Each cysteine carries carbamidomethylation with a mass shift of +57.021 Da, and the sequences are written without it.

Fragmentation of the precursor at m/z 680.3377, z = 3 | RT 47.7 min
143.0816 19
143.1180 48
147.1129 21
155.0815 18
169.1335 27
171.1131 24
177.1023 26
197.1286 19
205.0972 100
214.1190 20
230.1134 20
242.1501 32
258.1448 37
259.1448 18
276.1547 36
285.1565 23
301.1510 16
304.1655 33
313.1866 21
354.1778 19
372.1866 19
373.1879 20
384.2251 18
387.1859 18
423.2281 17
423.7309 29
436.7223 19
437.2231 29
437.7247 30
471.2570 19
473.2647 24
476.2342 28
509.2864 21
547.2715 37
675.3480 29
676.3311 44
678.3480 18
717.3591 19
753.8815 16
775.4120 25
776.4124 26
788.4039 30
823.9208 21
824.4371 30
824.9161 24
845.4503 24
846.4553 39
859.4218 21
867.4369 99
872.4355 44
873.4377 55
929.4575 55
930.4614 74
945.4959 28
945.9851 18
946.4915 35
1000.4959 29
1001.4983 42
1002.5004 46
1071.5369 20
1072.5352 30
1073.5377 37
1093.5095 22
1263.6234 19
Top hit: no peptide assigned

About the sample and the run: The sample: method: data-dependent acquisition. Proteolysis: trypsin. These are HCD spectra.